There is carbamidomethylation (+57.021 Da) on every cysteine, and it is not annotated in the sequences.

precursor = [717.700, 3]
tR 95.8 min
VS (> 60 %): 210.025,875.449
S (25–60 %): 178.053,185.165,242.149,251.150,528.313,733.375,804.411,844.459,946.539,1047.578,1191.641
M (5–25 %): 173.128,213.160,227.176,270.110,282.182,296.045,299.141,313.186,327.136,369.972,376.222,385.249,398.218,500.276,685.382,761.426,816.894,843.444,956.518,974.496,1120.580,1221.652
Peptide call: IHFKPYFDEVAASEQLEK
Estimated confidence: highly likely, 90%
Modifications: none
Cleavages seen: 5 of 17
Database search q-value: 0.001
From protein: Annexin (nex-3, Q27473)
Protein positions: 6-23
Taxon: Caenorhabditis elegans
Precursor neutral mass: 2150.078 Da
Order not shown by the fragments: I1-H2, K4-V10, S13-K18
Peak labels: 875.449 y8+ | 804.411 y7+ | 242.149 int(VAA) | 251.150 b2+ | 733.375 y6+ | 956.518 y9-H2O+ | 500.276 y4-NH3+ | 398.218 b3+

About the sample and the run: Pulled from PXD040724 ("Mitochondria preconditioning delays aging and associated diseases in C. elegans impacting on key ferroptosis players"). The biological source of the sample is Caenorhabditis elegans. Sample conditions: material: whole worms; extract: tryptic digest of worm lysate. The peptides result from digestion with trypsin. Data acquired on Q Exactive.